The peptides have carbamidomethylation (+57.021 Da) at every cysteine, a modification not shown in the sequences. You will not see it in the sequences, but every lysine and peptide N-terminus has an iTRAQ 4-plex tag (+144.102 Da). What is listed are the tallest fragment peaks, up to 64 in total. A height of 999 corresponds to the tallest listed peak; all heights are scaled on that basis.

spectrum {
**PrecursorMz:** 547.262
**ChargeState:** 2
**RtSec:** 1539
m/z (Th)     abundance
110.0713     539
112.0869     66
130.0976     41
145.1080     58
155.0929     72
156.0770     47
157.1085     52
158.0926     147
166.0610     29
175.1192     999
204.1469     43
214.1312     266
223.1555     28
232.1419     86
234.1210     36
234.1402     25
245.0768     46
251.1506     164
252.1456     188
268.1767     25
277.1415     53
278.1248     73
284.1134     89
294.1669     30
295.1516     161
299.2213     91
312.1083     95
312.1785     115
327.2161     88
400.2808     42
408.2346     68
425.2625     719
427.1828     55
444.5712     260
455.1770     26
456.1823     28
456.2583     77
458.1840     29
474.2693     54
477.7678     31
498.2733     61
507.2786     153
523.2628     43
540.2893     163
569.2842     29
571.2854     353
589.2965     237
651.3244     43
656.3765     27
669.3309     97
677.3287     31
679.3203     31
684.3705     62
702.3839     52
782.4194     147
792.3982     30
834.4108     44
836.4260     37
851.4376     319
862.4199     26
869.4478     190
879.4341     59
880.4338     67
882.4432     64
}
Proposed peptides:
1. S(+79.97)IEDLHR (prob. 80%)
2. S(+79.97)LEDIHR (prob. 15%)
Observed mass: 1092.509 Da
Annotation (top candidate): 110.0713: immonium H | 112.0869: immonium R-NH3 | 145.1080: intact tag | 157.1085: y1-H2O | 158.0926: y1-NH3 | 175.1192: y1 | 223.1555: int. LH-CO | 245.0768: int. ED | 251.1506: int. LH | 284.1134: a1 | 294.1669: y2-H2O | 295.1516: y2-NH3 | 312.1083: b1 | 312.1785: y2 | 327.2161: b2-H3PO4 | 408.2346: y3-NH3 | 425.2625: y3 | 456.2583: b3-H3PO4 | 498.2733: p-H3PO4^2+ | 523.2628: y4-NH3 | 540.2893: y4 | 571.2854: b4-H3PO4 | 651.3244: y5-H2O | 669.3309: y5 | 684.3705: b5-H3PO4 | 782.4194: y6

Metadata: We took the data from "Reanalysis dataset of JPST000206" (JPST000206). The specimen is from Homo sapiens. IMAC phosphopeptide enrichment, iTRAQ labelling (metastatic 116/117, parent 114/115), SCX fractionation, reversed-phase LC-MS/MS on LTQ Orbitrap Velos with HCD or CID fragmentation. Digestion: trypsin. The spectra were recorded on LTQ Orbitrap Velos.